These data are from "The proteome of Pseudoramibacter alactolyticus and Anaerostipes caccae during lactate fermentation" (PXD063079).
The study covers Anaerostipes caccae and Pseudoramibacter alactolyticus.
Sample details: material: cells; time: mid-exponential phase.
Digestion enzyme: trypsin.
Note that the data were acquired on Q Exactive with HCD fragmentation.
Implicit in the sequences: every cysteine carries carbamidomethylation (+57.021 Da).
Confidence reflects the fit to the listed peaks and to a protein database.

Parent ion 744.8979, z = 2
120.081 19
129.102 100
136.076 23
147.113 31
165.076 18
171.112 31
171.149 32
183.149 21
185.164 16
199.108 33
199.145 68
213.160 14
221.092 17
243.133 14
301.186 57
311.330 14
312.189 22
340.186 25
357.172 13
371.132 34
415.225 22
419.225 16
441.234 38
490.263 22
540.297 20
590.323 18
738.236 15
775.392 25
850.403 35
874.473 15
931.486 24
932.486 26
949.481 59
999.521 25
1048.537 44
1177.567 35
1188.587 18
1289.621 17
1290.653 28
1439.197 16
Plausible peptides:
1. KVFDPNM[Oxidation]ILNPGK (90%)
Modifications: oxidation on M7
Elemental formula: C67H109N17O19S
Theoretical neutral mass: 1487.7806 Da
Explained intensity: 26%
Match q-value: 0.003
Species: Pseudoramibacter alactolyticus
Precursor neutral mass: 1487.781 Da
Order not fixed by the main ion series: K1-D4, P5-L9, P11-G12
Peaks accounted for:
  120.08 imm(F)
  129.10 y1-H2O
  147.11 y1
  301.19 y3
  415.23 y4
  490.26 b4
  999.52 y9
  1188.59 b10